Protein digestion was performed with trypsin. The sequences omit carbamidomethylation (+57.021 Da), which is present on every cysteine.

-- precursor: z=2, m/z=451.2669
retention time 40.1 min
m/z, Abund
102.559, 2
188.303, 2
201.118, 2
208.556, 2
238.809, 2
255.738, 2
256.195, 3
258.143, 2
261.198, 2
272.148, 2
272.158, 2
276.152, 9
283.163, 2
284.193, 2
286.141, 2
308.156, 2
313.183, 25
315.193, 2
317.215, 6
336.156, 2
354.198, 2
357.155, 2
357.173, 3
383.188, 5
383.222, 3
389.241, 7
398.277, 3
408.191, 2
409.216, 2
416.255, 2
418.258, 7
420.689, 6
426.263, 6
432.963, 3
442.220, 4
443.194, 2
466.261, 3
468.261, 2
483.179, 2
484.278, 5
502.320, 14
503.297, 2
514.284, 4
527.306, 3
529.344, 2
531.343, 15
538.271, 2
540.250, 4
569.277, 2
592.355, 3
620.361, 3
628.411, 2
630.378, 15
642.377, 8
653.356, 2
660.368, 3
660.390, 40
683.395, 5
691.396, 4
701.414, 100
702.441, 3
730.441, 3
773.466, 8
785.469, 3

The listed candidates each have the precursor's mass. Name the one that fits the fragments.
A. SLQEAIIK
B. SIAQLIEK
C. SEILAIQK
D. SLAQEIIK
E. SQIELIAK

The answer is B, SIAQLIEK.

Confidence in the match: 99%
Fragment annotation: y(2) (276.152), y(3) (389.241), y(4) (502.320), y(5) (630.378), y(6) (701.414), b(3) (272.158), y(2)-H2O (258.143), b(4)-NH3 (383.188), internal IAQ (313.183)